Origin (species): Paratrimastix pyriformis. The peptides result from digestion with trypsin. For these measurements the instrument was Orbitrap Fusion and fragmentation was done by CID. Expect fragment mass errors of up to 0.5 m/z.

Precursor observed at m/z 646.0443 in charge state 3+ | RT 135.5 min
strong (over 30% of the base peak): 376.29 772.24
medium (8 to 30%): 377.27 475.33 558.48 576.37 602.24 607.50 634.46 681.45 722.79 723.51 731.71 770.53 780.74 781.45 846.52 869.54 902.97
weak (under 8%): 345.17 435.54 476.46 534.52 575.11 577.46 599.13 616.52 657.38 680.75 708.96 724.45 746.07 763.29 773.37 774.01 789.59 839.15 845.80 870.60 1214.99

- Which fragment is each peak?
  376.29 = y1 | 475.33 = y2 | 576.37 = y3 | 723.51 = y4 | 534.52 = y7(2+) | 657.38 = b4 | 770.53 = b5 | 869.54 = b6 | 435.54 = b6(2+) | 607.50 = b9(2+) | 731.71 = b11(2+) | 780.74 = b12(2+) | 772.24 = b12-H2O(2+) | 377.27 = y1 13C | 476.46 = y2 13C | 577.46 = y3 13C | 724.45 = y4 13C

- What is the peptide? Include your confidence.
  (tmt)-SLNLLVDNDFTVK(tmt) [99%]

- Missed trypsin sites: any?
  No missed cleavages.

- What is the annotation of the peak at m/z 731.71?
  That's b11(2+) at m/z 731.71, in other words the first 11 residues (SLNLLVDNDFT), charge 2+.

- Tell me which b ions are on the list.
  b4, b5, b6, b9, b11 and b12.